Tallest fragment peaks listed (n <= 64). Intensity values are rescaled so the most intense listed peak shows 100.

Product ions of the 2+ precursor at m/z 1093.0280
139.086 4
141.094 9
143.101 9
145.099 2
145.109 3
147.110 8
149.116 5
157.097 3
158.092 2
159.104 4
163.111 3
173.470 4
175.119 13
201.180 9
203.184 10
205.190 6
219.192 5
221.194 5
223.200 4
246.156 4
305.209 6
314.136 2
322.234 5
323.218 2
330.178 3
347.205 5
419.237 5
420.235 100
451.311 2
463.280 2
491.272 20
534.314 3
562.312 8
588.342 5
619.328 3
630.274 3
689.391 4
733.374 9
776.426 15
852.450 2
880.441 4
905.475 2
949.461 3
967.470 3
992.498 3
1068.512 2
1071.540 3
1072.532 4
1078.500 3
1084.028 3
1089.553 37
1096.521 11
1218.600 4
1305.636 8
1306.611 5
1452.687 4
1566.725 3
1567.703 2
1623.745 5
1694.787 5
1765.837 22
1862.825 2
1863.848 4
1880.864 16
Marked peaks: 175.119: y1 | 246.156: y2 | 347.205: y3 | 588.342: y6 | 689.391: y7 | 776.426: y8 | 905.475: y9 | 992.498: y10 | 1089.553: y11 | 1218.600: y12 | 1305.636: y13 | 1452.687: y14 | 1566.725: y15 | 1623.745: y16 | 1694.787: y17 | 1765.837: y18 | 420.235: b1 | 491.272: b2 | 562.312: b3 | 619.328: b4 | 733.374: b5 | 880.441: b6 | 967.470: b7 | 1096.521: b8 | 158.092: y1-NH3 | 330.178: y3-NH3 | 1071.540: y11-H2O | 1072.532: y11-NH3 | 949.461: b7-H2O | 1078.500: b8-H2O | 463.280: a2 | 534.314: a3 | 852.450: a6 | 1084.028: precursor-H2O 2+ | 314.136: int. SEP | 305.209: cleaved tag
Leading candidate: (+304.21)-N(+0.98)AAGNFSEPSESTGAITAR - 99%
Mods: an iTRAQ 8-plex tag on the N-terminus and deamidation on N1
Elemental formula: C84[13C]7H145N26[15N]O35
Theoretical neutral mass: 2184.0602 Da
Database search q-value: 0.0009
Precursor neutral mass: 2184.041 Da
Order taken from the database: G14-I16

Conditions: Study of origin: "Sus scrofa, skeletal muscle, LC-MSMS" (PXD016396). This one is from Sus scrofa domesticus. Conditions of this sample: run type: fraction series; strain: Duroc x Landrace x Large White crossbred; material: longissimus dorsi skeletal muscle; multiplexed diets: control (1.31% lysine), lysine deficiency (0.83% lysine), lysine rescue, pooled reference; fraction: 8. Enzyme used for proteolysis: trypsin. Acquisition details: instrument Orbitrap Fusion, fragmentation HCD.